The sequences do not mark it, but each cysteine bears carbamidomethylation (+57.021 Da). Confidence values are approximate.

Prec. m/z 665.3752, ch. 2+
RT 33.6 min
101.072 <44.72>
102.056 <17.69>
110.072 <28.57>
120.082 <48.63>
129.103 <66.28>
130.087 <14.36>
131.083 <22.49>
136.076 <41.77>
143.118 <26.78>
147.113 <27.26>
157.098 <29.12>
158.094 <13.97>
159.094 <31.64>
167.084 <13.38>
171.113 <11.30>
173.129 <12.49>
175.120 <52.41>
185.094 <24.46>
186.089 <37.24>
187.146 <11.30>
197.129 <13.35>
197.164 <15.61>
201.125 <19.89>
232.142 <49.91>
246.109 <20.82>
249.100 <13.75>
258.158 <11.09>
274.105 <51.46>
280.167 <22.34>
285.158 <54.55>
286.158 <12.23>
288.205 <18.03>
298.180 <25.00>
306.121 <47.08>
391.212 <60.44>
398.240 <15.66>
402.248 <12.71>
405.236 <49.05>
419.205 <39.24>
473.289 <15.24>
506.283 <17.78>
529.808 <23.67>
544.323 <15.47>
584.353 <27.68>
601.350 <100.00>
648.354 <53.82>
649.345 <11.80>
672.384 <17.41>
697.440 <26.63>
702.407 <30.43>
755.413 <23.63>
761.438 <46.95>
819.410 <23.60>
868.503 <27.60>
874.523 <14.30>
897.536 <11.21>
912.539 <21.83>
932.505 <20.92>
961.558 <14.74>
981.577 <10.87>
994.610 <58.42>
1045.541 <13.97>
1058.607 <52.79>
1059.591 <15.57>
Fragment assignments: a2 (129.103), b3 (285.158), y1 (175.120), y2 (232.142), imm Q (101.072), b2 (157.098), y9-CH4SO (868.503), y9 (932.505), y7 (672.384), b4 (398.240), y6 (544.323), y5 (473.289), y1-NH3 (158.094), y4 (402.248)
ID: GVQILM[Oxidation]QAAGLGR
How sure: 99%
Other candidates: none
Bond coverage: 9 of 12; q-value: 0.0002; Species: Homo sapiens; Observed mass: 1328.736 Da

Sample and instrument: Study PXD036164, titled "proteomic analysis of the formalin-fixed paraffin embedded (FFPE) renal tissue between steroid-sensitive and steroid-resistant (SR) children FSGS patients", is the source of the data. Derived from Homo sapiens. Sample conditions: material: kidney biopsy, formalin-fixed paraffin-embedded; clinical group: focal segmental glomerulosclerosis (children). Digestion of the proteins employed trypsin. The measurements used Q Exactive HF as the mass spectrometer and HCD for fragmentation.